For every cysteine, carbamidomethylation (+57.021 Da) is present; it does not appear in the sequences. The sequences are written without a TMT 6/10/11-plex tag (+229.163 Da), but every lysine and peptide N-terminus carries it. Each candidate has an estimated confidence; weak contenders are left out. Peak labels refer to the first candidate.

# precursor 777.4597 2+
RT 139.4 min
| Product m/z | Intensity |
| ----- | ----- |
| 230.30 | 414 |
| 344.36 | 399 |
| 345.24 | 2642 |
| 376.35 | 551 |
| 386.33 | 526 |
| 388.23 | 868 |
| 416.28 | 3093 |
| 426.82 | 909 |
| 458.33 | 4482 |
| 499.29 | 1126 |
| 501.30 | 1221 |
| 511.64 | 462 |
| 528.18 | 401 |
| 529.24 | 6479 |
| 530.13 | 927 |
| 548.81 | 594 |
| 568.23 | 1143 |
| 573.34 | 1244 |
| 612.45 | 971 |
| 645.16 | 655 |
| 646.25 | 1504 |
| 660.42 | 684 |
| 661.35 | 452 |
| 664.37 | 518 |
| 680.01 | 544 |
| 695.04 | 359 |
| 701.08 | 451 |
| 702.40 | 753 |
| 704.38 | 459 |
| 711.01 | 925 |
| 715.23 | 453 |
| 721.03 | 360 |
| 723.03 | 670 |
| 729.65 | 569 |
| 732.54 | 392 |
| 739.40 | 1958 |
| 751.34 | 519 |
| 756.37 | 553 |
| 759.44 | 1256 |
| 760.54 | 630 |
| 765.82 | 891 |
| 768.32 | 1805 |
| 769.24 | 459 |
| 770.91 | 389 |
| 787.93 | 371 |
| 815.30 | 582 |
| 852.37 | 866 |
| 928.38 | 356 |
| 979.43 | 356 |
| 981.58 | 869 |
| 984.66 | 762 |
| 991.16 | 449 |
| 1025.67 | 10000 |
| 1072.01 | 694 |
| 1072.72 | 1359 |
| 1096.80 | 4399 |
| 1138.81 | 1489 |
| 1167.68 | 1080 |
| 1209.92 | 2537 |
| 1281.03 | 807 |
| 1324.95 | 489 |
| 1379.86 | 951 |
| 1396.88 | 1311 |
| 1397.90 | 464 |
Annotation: 458.33: y4 | 573.34: y5 | 702.40: y6 | 1025.67: y9 | 1138.81: y10 | 1209.92: y11 | 345.24: b1 | 416.28: b2 | 529.24: b3 | 739.40: b5 | 981.58: b7 | 1096.80: b8 | 1167.68: b9 | 1379.86: b11 | 388.23: a2 | 501.30: a3 | 768.32: p-H2O++ | 530.13: b3 13C
Best match: DALPLLEDAIVR
Confidence: 99%
Other candidates: none
Modifications: only the fixed ones; Molecular formula: C67[13C]4H121N16[15N]O21; Theoretical neutral mass: 1552.9027 Da; Explained intensity: 61%; Bonds covered: 9 of 11; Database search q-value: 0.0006; From protein: MJ1316 RNA cyclic group end recognition domain-containing protein (PAPYR_4145, A0ABQ8UPW9); Location: 645-656; Organism: Paratrimastix pyriformis; Neutral mass: 1552.905 Da

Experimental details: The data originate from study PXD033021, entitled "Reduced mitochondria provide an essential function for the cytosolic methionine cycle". The material is from Paratrimastix pyriformis. Recorded for this sample: material: cells; tmt channels: differential centrifugation subcellular fractions (LOPIT). Digestion was done with trypsin. Fragment spectra were generated by CID and measured on Orbitrap Fusion. Expect fragment mass errors of up to 0.5 m/z.